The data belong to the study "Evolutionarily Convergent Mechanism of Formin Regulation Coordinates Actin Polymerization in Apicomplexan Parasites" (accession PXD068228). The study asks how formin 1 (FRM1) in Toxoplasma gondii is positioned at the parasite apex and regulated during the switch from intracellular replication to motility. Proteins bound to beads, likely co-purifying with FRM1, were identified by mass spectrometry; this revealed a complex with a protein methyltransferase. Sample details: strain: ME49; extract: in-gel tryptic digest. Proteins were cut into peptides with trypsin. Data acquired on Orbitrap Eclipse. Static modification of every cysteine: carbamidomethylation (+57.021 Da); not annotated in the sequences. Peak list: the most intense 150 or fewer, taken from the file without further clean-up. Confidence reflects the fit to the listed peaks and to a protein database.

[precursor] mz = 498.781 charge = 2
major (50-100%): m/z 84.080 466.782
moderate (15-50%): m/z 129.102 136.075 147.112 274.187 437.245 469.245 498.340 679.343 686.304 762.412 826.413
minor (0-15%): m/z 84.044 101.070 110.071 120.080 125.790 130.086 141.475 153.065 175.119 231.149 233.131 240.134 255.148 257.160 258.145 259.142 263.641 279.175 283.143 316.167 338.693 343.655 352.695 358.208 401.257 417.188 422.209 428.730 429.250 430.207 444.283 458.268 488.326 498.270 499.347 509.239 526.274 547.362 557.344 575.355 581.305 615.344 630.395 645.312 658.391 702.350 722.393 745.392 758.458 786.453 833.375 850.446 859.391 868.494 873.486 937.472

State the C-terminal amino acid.
Lysine, symbol K.

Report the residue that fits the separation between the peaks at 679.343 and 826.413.
The gap is 147.070, which matches phenylalanine (F), residue mass 147.068.

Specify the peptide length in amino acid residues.
Length: 8 residues.

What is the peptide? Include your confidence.
#1 K[+42.0470]FGLSM[+15.9949]QK, probability 0.90

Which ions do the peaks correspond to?
y_1 147.112; y_3 422.209; y_4 509.239; y_6 679.343; y_7 826.413; b_4 488.326; b_5 575.355; b_6 722.393; b_7 850.446; y_1-H2O 129.102; y_1-NH3 130.086; y_2-H2O 257.160; y_2-NH3 258.145; y_6-CH4SO 615.344; y_7-CH4SO 762.412; b_3-NH3 358.208; b_5-H2O 557.344; b_5-H2O^2+ 279.175; b_6-CH4SO 658.391; b_6-H2O^2+ 352.695; b_7-CH4SO 786.453; a_5 547.362; precursor-CH4SO^2+ 466.782; imm Q-NH3 84.044; imm K-NH3 84.080; imm Q 101.070; imm F 120.080

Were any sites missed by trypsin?
The peptide contains none.